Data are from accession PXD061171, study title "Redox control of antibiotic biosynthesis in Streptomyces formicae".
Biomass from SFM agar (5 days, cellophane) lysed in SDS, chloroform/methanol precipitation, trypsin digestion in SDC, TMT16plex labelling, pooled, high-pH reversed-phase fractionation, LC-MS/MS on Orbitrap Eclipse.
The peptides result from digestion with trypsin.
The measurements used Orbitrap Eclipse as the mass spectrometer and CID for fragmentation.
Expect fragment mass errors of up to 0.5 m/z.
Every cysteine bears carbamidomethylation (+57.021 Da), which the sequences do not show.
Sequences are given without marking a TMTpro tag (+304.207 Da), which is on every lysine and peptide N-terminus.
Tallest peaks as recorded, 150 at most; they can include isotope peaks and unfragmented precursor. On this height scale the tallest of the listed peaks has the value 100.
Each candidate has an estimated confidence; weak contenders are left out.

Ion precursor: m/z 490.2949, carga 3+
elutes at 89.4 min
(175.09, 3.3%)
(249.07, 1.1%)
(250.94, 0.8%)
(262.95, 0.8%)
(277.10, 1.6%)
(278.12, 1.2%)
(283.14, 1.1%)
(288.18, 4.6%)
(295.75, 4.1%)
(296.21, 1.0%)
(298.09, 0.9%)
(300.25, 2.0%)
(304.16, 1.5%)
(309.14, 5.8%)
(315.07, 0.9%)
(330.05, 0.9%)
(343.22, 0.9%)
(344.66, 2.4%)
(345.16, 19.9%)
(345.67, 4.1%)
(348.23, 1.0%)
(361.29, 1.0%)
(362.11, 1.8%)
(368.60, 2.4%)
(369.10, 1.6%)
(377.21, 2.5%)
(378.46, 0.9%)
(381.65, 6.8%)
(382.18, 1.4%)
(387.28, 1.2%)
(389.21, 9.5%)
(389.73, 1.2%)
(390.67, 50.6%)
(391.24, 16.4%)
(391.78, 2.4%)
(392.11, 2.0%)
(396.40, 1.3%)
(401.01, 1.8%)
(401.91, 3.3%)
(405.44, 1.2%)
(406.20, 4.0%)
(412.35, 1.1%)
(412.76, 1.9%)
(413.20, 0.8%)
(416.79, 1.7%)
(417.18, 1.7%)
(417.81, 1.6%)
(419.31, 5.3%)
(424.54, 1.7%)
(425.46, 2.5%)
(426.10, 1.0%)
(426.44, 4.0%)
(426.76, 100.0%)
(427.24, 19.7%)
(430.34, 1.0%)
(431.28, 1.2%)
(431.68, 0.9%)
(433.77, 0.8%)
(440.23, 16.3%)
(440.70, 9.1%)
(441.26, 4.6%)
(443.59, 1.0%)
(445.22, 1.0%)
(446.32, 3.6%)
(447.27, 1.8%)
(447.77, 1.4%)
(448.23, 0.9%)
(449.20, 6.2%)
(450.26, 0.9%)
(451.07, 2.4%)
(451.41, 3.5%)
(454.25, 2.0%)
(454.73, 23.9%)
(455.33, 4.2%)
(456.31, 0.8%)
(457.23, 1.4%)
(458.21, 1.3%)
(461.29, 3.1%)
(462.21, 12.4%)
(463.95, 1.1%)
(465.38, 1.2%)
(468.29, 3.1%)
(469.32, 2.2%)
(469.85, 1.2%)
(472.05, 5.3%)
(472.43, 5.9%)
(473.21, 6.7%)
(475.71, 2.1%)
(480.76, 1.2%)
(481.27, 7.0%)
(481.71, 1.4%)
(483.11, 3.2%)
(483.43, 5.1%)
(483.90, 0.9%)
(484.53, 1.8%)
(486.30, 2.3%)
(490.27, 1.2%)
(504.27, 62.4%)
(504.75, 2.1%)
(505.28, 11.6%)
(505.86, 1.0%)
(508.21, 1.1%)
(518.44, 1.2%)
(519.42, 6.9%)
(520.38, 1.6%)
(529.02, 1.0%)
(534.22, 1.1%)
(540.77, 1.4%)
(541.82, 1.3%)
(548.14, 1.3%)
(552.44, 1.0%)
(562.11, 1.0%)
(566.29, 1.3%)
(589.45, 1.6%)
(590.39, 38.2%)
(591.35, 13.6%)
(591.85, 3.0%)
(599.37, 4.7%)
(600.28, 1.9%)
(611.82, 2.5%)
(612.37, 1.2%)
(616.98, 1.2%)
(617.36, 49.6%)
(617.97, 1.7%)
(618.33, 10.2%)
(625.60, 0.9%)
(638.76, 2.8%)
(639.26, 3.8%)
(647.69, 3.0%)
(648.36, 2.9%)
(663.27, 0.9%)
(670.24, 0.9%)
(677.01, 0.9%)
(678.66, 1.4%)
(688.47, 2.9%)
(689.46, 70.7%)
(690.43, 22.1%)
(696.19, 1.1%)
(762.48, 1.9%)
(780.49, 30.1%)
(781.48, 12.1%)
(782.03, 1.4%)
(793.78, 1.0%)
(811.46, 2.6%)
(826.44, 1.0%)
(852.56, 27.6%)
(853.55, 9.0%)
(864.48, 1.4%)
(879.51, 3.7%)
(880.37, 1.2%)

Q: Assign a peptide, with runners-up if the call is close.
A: TIAVYLDTLR, 99%

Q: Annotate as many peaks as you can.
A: b5(2+) = 426.76; b4 = 689.46; y4 = 504.27; y6(2+) = 390.67; y5 = 617.36; b3 = 590.39; y6 = 780.49; b5 = 852.56; b4 iso1 = 690.43; y7(2+) = 440.23; y6 iso1 = 781.48; y3 = 389.21; b5 iso1 = 853.55; b2 = 519.42; y5(2+) = 309.14; y2 = 288.18; b1 = 406.20; y7 = 879.51; y1 = 175.09; y4-18 = 486.30; b2 iso1 = 520.38; y7 iso1 = 880.37

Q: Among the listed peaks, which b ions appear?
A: b1, b2, b3, b4 and b5.

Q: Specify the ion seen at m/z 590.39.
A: m/z 590.39 is due to b3, that is, the first 3 residues (TIA), charge 1+.